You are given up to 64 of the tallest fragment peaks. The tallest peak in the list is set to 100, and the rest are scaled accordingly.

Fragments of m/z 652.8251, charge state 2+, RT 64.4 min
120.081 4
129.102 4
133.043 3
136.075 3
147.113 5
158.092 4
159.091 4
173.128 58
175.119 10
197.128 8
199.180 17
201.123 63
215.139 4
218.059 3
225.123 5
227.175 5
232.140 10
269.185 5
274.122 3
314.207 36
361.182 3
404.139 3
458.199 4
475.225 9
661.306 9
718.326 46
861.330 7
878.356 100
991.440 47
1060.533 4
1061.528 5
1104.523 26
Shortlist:
1. SLLIC[Carbamidomethyl]GWNEGR: 99%
Mods: carbamidomethylation on C5
Elemental formula: C56H89N17O17S
Calculated mass: 1303.6343 Da
Share of listed intensity explained: 91%
Measured neutral mass: 1303.636 Da
Order taken from the database: S1-L2
Annotation:
m/z 133.04: imm C(cam)
m/z 158.09: y1-NH3
m/z 159.09: imm W
m/z 173.13: a2
m/z 175.12: y1
m/z 199.18: internal LL-CO
m/z 201.12: b2
m/z 218.06: internal C[Carbamidomethyl]G
m/z 227.18: internal LL
m/z 232.14: y2
m/z 274.12: internal IC[Carbamidomethyl]
m/z 314.21: b3
m/z 361.18: y3
m/z 404.14: internal C[Carbamidomethyl]GW
m/z 458.20: y4-NH3
m/z 475.23: y4
m/z 661.31: y5
m/z 718.33: y6
m/z 861.33: y7-NH3
m/z 878.36: y7
m/z 991.44: y8
m/z 1104.52: y9

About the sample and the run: Sampled organism(s): Homo sapiens. Experimental condition: clinical group: histologically normal; time: adult; material: B cells; extract: basic reversed-phase peptide fractionation; method: basic reversed-phase fractionation, LTQ Orbitrap Elite; fraction: 22. Fragmented using HCD.